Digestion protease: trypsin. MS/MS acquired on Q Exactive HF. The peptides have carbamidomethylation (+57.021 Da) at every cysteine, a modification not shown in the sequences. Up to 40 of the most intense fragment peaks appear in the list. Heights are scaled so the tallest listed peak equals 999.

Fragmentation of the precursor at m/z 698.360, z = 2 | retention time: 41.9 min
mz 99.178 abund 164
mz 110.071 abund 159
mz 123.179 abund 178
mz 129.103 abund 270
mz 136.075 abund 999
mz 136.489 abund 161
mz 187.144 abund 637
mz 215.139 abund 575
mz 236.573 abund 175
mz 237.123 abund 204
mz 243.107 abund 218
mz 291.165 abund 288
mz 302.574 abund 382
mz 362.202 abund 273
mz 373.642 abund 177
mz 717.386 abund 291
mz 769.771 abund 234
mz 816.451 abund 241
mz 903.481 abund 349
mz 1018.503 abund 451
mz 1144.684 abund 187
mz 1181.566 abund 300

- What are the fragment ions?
  291.165 = y3, 362.202 = y4, 717.386 = y7, 816.451 = y8, 903.481 = y9, 1018.503 = y10, 1181.566 = y11, 215.139 = b2, 129.103 = y1-H2O, 187.144 = a2, 243.107 = internal NQ, 136.075 = Imm-Y

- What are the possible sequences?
  LTYDSVNQLAGSK
Conf.: near certain, 99%